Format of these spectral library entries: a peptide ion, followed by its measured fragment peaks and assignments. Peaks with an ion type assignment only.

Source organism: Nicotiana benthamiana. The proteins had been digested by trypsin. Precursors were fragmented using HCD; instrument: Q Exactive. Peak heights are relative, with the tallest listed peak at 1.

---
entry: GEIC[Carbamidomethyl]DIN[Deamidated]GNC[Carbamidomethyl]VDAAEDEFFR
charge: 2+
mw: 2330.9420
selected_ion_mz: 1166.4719
peaks:
  159.0766: 0.045  # a2
  175.1187: 0.143  # y1
  187.0705: 0.127  # b2
  246.1279: 0.029  # IC[Carbamidomethyl]-CO internal
  272.1595: 0.049  # a3
  274.1203: 0.061  # IC[Carbamidomethyl] internal
  276.0638: 0.184  # C[Carbamidomethyl]D internal
  300.1543: 0.199  # b3
  322.1861: 0.114  # y2
  389.1479: 0.351  # IC[Carbamidomethyl]D internal
  460.1846: 0.061  # b4
  469.2569: 0.119  # y3
  502.2328: 0.045  # IC[Carbamidomethyl]DI internal
  504.1786: 0.030  # C[Carbamidomethyl]DIN[Deamidated] internal
  557.2054: 0.076  # b5-H2O
  575.2132: 0.271  # b5
  598.2985: 0.227  # y4
  660.3018: 0.100  # a6
  670.2859: 0.052  # b6-H2O
  688.2981: 0.103  # b6
  713.3235: 0.183  # y5
  842.3666: 0.243  # y6
  879.3649: 0.062  # y15^2
  896.3728: 0.032  # y7-NH3
  913.3995: 0.258  # y7
  967.4266: 0.045  # y8-NH3
  984.4391: 0.331  # y8
  1081.4418: 0.037  # y9-H2O
  1099.4646: 0.431  # y9
  1198.5416: 0.199  # y10
  1358.5676: 0.210  # y11
  1472.6069: 0.170  # y12
  1529.6378: 0.232  # y13
  1626.6565: 0.056  # y14-H2O
  1627.6329: 0.119  # y14-NH3
  1644.6561: 1.000  # y14
  1757.7484: 0.150  # y15
  1872.7534: 0.131  # y16
  2032.7913: 0.058  # y17
Confidence in the match: 90%

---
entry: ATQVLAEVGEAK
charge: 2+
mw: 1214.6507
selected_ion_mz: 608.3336
peaks:
  155.0814: 0.249  # b2-H2O
  157.1333: 0.036  # LA-CO internal
  173.0920: 0.126  # b2
  185.1282: 0.043  # LA internal
  187.0713: 0.026  # GE internal
  200.1391: 0.151  # y2-H2O
  201.0866: 0.041  # AE internal
  201.1234: 0.025  # y2-NH3
  212.1029: 0.066  # TQ-H2O internal
  213.1594: 0.031  # VL internal
  218.1498: 0.173  # y2
  228.1335: 0.091  # QV internal
  230.1129: 0.108  # TQ internal
  240.0968: 0.071  # GEA-H2O internal
  258.1085: 0.033  # GEA internal
  283.1397: 0.410  # b3-H2O
  286.1409: 0.033  # EVG internal
  300.1564: 0.017  # AEV internal
  301.1504: 0.371  # b3
  314.1700: 0.046  # LAE internal
  329.1820: 0.084  # y3-H2O
  341.2174: 0.026  # QVL internal
  347.1934: 0.049  # y3
  357.1763: 0.045  # AEVG internal
  372.2237: 0.052  # a4
  382.2090: 0.034  # b4-H2O
  400.2191: 0.189  # b4
  404.2138: 0.233  # y4
  413.2414: 0.040  # VLAE internal
  495.2933: 0.020  # b5-H2O
  503.2822: 0.265  # y5
  513.2850: 0.252  # y10-H2O^2
  614.3146: 0.048  # y6-H2O
  632.3241: 0.283  # y6
  703.3605: 0.716  # y7
  713.3856: 0.023  # b7
  798.4282: 0.022  # y8-H2O
  816.4446: 1.000  # y8
  915.5114: 0.548  # y9
  1026.5532: 0.114  # y10-NH3
  1043.5721: 0.141  # y10
Confidence in the match: 99%